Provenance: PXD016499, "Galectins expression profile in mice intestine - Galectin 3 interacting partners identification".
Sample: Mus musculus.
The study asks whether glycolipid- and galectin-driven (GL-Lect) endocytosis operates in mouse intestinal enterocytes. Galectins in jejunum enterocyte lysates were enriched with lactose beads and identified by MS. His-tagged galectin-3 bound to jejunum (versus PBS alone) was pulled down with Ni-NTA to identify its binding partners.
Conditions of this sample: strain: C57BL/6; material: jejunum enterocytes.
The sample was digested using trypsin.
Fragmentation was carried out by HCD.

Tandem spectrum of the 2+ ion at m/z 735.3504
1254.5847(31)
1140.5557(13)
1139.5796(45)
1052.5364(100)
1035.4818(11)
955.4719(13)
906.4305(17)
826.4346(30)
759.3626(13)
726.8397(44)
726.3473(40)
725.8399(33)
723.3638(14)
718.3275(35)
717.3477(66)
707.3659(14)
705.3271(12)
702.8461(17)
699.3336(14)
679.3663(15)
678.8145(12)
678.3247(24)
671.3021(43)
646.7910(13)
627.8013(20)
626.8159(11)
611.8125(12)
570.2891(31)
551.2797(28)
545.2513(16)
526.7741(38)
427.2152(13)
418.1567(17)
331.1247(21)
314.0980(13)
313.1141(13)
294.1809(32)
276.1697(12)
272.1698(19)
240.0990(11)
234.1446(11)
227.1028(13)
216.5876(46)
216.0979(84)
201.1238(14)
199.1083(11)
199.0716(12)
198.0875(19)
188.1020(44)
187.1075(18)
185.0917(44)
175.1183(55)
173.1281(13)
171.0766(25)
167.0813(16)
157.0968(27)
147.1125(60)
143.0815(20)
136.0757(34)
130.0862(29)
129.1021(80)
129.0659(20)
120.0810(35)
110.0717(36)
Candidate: NTDSPEFKEQFK
Match confidence: 99%
Close rivals: n/a
Monoisotopic mass: 1468.6834 Da; Error: +1.9 ppm; Share of listed intensity explained: 61%; Backbone bonds with an ion: 10 of 11; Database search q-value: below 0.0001; Source protein: Coiled-coil and C2 domain-containing protein 1A (Cc2d1a, Q8K1A6); Protein positions: 697-708; Organism: Mus musculus; Order taken from the database: E9-Q10
Fragment ions: F immonium (120.0810), y1-H2O (129.1021), y1-NH3 (130.0862), y1 (147.1125), internal SP-CO (157.0968), internal SP-H2O (167.0813), internal SP (185.0917), a2 (188.1020), b2-H2O (198.0875), b2-NH3 (199.0716), internal PE-CO (199.1083), b2 (216.0979), internal PE (227.1028), y2-H2O (276.1697), y2 (294.1809), b3-H2O (313.1141), b3-NH3 (314.0980), b3 (331.1247), b4 (418.1567), y8++ (526.7741), y4 (551.2797), y9++ (570.2891), y10++ (627.8013), y11++ (678.3247), y5 (679.3663), precursor-H2O++ (726.3473), precursor-NH3++ (726.8397), internal PEFKEQ (759.3626), y6 (826.4346), y7 (955.4719), y8 (1052.5364), y9 (1139.5796), y10 (1254.5847)